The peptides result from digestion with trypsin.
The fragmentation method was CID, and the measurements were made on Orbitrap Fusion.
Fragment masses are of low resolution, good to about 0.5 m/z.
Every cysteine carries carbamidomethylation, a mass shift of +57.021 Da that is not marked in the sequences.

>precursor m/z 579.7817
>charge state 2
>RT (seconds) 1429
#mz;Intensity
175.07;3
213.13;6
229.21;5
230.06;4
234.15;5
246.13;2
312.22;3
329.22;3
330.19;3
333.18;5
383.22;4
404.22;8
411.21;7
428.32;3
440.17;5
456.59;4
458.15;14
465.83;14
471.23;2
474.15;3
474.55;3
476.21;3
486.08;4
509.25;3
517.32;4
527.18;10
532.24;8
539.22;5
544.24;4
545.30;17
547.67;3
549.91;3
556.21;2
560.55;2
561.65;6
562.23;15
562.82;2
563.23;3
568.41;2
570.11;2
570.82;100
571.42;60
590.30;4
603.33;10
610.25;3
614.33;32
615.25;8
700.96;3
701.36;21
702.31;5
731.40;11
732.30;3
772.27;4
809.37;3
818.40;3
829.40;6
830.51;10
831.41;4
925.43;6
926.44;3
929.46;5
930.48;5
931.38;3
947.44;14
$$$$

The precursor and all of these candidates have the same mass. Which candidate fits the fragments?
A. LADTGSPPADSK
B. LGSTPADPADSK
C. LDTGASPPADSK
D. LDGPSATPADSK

LDTGASPPADSK, option C. Counting the matched b and y ions gives 7 for A, 5 for B, 13 for C and 7 for D.

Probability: 99%
Explained peaks:
229.21,b(2)
234.15,y(2)
312.22,b(3)-H2O
330.19,b(3)
440.17,b(5)-H2O
458.15,b(5)
465.83,y(10)++
517.32,y(5)
527.18,b(6)-H2O
545.30,b(6)
570.82,p-H2O++
614.33,y(6)
615.25,y(6) M+1
701.36,y(7)
702.31,y(7) M+1
829.40,y(9)
925.43,b(10)
926.44,b(10) M+1
930.48,y(10)
931.38,y(10) M+1